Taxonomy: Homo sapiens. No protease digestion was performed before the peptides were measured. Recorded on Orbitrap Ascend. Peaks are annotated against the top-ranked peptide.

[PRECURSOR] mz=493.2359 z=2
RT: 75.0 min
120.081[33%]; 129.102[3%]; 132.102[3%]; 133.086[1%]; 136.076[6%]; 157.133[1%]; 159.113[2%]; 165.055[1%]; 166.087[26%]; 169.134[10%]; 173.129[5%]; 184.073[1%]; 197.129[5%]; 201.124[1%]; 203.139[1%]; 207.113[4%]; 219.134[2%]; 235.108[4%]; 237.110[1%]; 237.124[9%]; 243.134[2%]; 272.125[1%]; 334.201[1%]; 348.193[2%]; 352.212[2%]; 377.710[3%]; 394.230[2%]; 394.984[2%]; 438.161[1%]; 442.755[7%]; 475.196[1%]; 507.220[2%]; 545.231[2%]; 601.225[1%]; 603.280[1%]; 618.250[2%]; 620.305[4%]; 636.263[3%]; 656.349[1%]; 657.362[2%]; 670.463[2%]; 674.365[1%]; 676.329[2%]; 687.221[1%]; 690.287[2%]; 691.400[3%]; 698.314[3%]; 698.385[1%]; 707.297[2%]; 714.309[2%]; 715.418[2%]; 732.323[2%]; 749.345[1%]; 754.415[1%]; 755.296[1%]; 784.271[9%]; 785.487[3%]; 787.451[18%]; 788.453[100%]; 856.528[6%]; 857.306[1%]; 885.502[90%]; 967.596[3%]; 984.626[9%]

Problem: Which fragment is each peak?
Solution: 166.087: y1 | 237.124: y2 | 235.108: b2 | 348.193: b3 | 620.305: b6 | 749.345: b7 | 603.280: b6-NH3 | 732.323: b7-NH3 | 207.113: a2 | 272.125: int(AEA) | 120.081: imm(F) | 136.076: imm(Y)

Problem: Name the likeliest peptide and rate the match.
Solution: YAISNAEAF
Estimated probability: 99%

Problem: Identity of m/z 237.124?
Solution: Peak m/z 237.124 -> y2: the last 2 residues (AF), charge 1+.

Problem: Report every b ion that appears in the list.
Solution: b2, b3, b6 and b7.

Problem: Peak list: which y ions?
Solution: y1 and y2.

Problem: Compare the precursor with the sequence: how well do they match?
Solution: +2.0 ppm, based on a calculated m/z of 493.2349.